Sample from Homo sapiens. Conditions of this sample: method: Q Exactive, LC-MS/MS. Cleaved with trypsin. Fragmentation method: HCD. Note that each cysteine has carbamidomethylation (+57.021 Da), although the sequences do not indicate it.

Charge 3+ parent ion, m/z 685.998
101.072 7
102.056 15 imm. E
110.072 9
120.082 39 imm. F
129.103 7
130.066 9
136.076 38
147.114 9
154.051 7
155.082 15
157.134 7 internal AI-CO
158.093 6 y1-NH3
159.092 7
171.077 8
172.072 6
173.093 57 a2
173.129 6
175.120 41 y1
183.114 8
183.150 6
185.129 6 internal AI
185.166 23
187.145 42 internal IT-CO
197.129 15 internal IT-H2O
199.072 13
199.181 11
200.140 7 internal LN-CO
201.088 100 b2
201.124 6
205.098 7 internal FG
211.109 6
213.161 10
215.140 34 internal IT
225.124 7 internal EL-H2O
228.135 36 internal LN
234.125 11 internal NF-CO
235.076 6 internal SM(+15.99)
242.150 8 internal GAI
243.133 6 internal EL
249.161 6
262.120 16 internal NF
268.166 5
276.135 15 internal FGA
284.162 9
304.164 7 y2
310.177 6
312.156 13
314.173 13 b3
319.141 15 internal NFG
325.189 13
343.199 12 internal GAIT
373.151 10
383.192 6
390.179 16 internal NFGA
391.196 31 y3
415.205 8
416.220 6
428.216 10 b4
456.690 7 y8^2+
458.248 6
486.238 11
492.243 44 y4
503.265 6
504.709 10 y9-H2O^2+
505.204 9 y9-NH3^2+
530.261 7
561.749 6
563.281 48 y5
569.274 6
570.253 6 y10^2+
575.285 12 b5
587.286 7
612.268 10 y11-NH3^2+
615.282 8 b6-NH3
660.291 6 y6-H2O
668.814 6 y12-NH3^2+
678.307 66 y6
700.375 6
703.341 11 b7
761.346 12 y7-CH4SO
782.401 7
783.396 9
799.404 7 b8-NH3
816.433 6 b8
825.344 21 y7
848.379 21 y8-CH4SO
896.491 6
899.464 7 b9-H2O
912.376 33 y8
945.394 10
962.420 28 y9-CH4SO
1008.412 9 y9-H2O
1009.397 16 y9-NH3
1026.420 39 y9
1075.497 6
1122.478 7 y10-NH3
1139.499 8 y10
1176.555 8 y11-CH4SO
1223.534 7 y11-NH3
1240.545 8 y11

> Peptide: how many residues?
19 residues.

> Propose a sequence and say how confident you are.
AELNFGAITLNSM(+15.99)DATSER
Conf.: 99%

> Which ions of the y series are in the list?
y1, y2, y3, y4, y5, y6, y7, y8, y9, y10 and y11.

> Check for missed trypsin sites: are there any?
No missed sites.

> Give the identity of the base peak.
m/z 201.088 is due to b2, that is, the first 2 residues (AE), charge 1+.